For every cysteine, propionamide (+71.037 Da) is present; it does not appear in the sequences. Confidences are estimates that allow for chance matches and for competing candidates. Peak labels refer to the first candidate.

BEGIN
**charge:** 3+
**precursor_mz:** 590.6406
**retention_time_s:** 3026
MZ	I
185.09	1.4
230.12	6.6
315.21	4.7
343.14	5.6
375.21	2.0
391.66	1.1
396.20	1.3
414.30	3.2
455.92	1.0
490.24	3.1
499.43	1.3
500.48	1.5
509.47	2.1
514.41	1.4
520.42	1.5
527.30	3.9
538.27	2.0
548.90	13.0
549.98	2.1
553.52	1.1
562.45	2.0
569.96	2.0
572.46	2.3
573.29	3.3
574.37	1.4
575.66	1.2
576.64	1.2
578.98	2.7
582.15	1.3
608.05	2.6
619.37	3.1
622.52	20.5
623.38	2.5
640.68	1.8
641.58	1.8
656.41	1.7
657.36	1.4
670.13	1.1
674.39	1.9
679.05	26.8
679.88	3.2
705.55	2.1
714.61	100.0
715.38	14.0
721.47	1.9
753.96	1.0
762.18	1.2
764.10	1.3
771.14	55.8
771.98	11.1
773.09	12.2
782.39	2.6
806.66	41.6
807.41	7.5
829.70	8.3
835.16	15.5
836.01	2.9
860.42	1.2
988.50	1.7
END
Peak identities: [(375.21, "y3 +TVR"), (490.24, "y4 +D"), (619.37, "y5 +E"), (782.39, "y6 +Y"), (548.90, "y9++ +GEK"), (622.52, "y10++ +F"), (679.05, "y11++ +L"), (714.61, "y12++ +A"), (771.14, "y13++ +I"), (806.66, "y14++ +A"), (835.16, "y15++ +G"), (230.12, "b3 +TGA"), (343.14, "b4 +I"), (414.30, "b5 +A"), (527.30, "b6 +L"), (860.42, "b9 +FGE"), (705.55, "y12-H2O++"), (315.21, "a4")]
Best match: TGAIALFGEKYEDTVR
Confidence: 99%
Mods: none
Molecular formula: C79H124N20O26
Intensity explained: 73%
Cleavages seen: 12 of 15
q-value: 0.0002
Stretches of unproven order: G8-E9, T14-R16

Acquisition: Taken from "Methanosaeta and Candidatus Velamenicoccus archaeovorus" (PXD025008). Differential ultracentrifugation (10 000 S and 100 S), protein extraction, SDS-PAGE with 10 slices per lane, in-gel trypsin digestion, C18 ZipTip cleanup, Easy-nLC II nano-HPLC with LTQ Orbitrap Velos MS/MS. The sample: run type: fraction series; organism: Methanosaeta and Candidatus Velamenicoccus archaeovorus (enrichment culture); material: cells; medium: methanogenic medium with limonene as carbon source; extract: 10 000 S pellet (10kS cells); fraction: gel slice 02. Protease used: trypsin. MS/MS on LTQ Orbitrap Velos, fragmentation by CID. Low-resolution MS/MS; allow 0.5 m/z on fragment masses.